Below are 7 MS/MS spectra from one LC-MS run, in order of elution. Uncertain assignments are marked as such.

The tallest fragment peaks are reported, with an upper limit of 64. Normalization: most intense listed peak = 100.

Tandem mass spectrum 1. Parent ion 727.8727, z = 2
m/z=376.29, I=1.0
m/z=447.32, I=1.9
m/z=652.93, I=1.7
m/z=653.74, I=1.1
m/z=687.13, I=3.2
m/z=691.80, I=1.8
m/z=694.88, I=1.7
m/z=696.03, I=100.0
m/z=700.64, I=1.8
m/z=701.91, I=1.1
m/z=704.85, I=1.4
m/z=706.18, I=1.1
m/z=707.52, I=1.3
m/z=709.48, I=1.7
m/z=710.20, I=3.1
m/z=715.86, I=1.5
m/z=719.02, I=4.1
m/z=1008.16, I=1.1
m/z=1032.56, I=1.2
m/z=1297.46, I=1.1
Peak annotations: y1 = 376.29, y2 = 447.32, prec-H2O(2+) = 719.02
Best hit: (tmt)-EMQM(ox)NEAK(tmt) - uncertain; (tmt)-EM(ox)QMNEAK(tmt) - uncertain
The fragments leave the site open.

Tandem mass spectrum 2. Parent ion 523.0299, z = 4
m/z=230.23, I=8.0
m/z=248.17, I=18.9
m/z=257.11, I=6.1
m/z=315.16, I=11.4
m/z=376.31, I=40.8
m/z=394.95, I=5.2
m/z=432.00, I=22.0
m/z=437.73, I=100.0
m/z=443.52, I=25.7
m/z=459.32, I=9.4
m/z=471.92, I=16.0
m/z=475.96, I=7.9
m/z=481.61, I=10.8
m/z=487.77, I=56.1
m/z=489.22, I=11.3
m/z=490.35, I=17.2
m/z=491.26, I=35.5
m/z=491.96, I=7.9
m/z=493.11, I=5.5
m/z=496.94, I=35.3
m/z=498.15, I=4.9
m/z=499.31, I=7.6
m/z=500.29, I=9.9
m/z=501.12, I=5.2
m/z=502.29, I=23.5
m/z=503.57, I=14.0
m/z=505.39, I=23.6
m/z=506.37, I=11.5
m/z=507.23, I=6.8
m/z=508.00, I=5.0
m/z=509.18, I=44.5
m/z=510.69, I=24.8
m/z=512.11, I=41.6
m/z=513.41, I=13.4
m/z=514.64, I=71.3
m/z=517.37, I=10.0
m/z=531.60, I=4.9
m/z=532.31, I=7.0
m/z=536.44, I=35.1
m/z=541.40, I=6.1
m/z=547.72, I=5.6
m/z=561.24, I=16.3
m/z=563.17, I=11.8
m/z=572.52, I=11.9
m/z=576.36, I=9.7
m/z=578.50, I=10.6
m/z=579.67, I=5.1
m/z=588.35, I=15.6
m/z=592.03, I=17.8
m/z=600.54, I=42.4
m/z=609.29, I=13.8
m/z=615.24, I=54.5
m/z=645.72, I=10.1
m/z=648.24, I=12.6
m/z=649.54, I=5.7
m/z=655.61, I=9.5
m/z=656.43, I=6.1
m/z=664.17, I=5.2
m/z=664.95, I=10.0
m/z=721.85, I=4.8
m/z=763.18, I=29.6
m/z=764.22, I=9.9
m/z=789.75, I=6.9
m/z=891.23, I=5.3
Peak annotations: no assignments
Best hit: unidentified

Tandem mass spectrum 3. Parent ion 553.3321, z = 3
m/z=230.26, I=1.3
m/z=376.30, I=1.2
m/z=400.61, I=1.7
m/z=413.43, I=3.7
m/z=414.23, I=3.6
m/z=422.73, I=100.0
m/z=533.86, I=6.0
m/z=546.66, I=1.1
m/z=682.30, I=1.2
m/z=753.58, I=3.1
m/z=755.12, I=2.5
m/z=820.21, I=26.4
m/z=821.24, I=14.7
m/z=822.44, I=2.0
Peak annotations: no assignments
Best hit: no confident match

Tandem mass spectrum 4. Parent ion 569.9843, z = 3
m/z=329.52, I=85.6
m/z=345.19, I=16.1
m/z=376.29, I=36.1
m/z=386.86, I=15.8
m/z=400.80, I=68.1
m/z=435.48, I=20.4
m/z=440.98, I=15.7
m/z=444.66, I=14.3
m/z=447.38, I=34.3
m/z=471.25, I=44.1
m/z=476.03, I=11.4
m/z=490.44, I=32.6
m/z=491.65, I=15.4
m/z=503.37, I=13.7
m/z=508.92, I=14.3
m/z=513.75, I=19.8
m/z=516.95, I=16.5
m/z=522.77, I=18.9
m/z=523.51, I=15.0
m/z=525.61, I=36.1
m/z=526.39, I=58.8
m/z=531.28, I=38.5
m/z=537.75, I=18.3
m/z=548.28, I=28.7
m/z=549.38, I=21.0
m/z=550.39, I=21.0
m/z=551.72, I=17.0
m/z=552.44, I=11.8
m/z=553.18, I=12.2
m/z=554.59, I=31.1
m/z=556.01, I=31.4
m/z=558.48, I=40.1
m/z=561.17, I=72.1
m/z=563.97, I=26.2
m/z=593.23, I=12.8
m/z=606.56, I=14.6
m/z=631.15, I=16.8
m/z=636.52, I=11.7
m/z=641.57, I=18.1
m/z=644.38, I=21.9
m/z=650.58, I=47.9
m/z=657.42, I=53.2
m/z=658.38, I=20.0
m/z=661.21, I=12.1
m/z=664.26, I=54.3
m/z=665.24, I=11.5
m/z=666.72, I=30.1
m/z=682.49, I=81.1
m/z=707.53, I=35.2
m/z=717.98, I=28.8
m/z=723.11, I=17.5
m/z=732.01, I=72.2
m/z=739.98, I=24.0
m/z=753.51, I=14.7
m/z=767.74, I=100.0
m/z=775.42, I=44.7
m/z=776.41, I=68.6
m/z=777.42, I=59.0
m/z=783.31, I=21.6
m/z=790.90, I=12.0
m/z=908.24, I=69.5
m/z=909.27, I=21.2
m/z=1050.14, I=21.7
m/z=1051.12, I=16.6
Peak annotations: b1 = 345.19, b5(2+) = 400.80, b7-H2O(2+) = 513.75, b7(2+) = 522.77, b3 = 531.28, prec-H2O(3+) = 563.97, b4 = 644.38, b10(2+) = 650.58, y6 = 664.26, y6 isotope = 665.24, y12(2+) = 682.49, b11(2+) = 732.01, b12(2+) = 767.74, b5-NH3 = 783.31, y8 = 908.24, y8 isotope = 909.27
Best hit: (tmt)-DSVLRPFPASYAR - probable
Modified residues: a TMT 6/10/11-plex tag on the N-terminus
Molecular formula: C75[13C]4H123N20[15N]O21
Calculated monoisotopic mass: 1706.9307 Da

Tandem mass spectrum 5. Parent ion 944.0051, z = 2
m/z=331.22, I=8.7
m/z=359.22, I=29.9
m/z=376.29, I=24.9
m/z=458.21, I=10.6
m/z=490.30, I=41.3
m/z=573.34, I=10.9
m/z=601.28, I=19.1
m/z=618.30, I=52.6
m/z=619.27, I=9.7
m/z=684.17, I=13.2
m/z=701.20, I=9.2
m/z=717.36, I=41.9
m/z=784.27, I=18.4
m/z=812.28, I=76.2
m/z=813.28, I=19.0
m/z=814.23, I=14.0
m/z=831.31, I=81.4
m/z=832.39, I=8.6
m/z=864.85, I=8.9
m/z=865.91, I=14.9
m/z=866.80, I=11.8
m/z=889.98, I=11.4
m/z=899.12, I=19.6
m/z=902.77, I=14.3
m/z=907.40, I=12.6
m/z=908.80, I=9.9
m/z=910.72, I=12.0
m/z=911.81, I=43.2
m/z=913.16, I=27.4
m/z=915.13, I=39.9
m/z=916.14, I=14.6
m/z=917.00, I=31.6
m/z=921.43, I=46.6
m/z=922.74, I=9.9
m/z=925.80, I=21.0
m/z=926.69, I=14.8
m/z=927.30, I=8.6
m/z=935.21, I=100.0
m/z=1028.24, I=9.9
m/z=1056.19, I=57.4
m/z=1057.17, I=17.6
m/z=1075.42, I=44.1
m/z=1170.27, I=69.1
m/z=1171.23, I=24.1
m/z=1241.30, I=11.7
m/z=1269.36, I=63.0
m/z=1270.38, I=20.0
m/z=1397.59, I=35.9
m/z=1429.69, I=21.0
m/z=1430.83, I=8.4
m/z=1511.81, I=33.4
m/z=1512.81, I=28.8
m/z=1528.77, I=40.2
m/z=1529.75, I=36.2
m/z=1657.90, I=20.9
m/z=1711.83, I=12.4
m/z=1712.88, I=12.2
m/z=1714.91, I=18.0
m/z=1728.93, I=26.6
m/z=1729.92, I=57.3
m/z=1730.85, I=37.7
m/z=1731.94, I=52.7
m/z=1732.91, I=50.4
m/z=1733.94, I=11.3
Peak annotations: no assignments
Best hit: not identified

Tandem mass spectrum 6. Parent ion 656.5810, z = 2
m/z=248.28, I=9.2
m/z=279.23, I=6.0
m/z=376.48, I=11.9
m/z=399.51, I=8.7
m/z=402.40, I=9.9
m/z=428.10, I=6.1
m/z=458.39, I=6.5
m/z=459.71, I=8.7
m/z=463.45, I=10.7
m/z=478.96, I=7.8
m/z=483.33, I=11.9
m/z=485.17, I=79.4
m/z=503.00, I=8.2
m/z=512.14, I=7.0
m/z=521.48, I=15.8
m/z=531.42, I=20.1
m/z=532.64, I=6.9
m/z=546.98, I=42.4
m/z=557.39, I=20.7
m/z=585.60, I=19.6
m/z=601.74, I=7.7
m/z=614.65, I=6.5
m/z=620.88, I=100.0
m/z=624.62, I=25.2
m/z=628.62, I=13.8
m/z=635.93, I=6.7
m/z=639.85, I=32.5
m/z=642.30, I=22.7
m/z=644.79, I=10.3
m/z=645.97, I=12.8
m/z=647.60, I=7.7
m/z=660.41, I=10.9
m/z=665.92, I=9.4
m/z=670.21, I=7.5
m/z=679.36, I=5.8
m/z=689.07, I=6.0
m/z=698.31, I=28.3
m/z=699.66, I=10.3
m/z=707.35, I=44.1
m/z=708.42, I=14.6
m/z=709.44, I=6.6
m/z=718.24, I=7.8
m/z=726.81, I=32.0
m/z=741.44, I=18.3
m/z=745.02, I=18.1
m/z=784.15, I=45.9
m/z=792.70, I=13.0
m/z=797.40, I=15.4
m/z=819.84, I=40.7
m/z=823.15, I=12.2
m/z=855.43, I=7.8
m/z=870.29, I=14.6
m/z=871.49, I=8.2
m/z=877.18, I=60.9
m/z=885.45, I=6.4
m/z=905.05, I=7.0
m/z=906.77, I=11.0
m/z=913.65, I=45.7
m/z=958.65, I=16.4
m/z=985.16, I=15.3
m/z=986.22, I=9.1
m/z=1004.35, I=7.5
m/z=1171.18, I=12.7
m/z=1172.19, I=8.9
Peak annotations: no assignments
Best hit: unknown

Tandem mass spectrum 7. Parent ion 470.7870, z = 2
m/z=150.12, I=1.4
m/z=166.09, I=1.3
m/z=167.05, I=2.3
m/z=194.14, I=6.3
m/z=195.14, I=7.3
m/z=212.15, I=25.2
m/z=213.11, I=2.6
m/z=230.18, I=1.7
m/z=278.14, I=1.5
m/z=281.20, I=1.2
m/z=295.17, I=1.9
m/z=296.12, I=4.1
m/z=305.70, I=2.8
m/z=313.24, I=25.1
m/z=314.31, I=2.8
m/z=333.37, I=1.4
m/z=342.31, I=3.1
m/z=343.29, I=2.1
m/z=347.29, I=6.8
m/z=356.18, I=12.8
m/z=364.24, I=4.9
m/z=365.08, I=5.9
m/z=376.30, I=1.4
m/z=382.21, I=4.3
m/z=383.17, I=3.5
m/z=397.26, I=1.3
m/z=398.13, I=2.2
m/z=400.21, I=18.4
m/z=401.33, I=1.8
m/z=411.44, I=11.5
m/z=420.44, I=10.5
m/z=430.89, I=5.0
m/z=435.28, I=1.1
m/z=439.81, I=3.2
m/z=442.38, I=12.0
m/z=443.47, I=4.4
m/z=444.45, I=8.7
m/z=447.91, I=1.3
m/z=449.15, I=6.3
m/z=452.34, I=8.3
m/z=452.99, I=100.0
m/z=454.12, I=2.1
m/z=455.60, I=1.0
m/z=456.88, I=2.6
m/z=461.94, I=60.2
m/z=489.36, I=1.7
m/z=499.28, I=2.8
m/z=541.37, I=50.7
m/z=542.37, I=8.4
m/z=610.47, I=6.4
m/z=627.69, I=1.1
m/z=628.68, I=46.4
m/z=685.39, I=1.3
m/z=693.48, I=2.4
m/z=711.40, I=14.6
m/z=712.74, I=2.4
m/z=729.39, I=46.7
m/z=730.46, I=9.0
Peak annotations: no assignments
Best hit: not identified

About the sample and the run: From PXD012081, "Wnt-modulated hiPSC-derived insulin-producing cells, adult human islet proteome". Sample from Homo sapiens. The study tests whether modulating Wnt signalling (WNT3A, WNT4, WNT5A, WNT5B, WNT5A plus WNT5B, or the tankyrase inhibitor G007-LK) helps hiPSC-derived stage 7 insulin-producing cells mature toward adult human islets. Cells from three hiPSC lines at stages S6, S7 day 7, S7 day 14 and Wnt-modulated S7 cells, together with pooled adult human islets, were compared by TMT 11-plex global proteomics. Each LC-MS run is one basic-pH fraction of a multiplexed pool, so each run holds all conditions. Cells and islets lysed, FASP digestion, TMT 11-plex labelling, offline basic pH reversed-phase fractionation into 12 fractions; nanoLC (Accucore C18, 2.5 h gradient) on Orbitrap Fusion with multi-notch SPS-MS3 quantification. Sample conditions: run type: fraction series; material: hiPSC-derived pancreatic endocrine cells and adult pancreatic islets (mixed in TMT pool); extract: basic pH reversed-phase peptide fraction. Proteolysis was carried out with trypsin. Instrument = Orbitrap Fusion; fragmentation = CID. Fragment tolerance: 0.5 m/z.